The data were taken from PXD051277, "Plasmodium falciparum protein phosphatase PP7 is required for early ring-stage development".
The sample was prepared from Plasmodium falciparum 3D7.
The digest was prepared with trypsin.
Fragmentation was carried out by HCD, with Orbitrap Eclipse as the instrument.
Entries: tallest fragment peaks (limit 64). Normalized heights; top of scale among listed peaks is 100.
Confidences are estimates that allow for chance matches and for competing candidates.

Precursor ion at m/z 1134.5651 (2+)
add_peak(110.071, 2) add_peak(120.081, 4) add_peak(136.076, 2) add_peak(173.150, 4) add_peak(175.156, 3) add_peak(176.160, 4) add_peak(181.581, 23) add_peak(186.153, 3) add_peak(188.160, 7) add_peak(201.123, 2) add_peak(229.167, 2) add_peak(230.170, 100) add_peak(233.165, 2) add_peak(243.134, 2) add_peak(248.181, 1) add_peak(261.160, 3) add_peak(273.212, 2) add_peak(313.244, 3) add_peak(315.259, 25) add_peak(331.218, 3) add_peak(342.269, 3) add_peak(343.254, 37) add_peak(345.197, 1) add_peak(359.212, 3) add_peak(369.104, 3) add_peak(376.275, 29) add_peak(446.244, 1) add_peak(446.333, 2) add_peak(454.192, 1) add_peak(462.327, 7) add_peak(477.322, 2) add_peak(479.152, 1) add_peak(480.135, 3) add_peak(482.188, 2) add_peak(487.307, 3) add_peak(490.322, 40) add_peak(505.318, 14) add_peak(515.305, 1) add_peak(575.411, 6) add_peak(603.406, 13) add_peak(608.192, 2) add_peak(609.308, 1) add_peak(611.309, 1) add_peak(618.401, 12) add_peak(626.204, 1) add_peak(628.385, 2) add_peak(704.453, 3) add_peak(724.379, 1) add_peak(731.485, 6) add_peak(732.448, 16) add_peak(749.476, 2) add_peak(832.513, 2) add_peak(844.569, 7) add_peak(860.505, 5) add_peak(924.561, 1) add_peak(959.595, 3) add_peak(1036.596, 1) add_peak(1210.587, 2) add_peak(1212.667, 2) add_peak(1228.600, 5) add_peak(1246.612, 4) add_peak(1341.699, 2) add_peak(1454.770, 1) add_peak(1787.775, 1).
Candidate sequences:
1. [TMT6plex]-IFIEQS[Phospho]S[Phospho]DDLLLEK[TMT6plex] (confidence 0.99)
Modifications: a TMT 6/10/11-plex tag on the N-terminus, phosphorylation on S6, phosphorylation on S7 and a TMT 6/10/11-plex tag on K14
Monoisotopic mass: 2267.1145 Da
Error: +0.5 ppm
Explained intensity: 74%
Backbone bonds with an ion: 11 of 13
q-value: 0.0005
Order not shown by the fragments: S6-D8
What each peak is:
- 120.08: imm F
- 230.17: tag ion
- 233.17: int FI-CO
- 243.13: int IE
- 261.16: int FI
- 315.26: a1
- 343.25: b1
- 376.28: y1
- 462.33: a2
- 487.31: y2-H2O
- 490.32: b2
- 505.32: y2
- 575.41: a3
- 603.41: b3
- 618.40: y3
- 704.45: a4
- 731.49: y4
- 732.45: b4
- 832.51: a5
- 844.57: y5
- 860.51: b5
- 959.60: y6